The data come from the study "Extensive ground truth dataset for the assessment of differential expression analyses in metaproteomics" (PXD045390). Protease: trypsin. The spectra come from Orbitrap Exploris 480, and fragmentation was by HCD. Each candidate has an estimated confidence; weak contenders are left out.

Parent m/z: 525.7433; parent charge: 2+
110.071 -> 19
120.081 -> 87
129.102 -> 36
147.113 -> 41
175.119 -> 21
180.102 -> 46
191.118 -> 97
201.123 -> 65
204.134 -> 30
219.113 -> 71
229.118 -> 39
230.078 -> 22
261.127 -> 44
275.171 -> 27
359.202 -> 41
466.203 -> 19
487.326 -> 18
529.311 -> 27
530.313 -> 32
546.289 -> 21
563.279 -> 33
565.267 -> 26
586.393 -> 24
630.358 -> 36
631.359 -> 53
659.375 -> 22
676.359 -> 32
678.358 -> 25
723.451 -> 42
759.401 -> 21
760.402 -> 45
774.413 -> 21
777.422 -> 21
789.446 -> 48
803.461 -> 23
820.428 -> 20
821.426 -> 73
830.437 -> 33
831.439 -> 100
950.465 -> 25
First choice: DEM(ox)ILEER
Reliability: 90%
Competing matches: -
Molecular formula: C42H71N11O18S
Mass error: +2.0 ppm
Matched intensity: 4%
Bond coverage: 3 of 7
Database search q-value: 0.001
Residues whose order the peaks leave open: D1-M3, L5-E7
Peak identities:
y1 175.119
y4 546.289
y5 659.375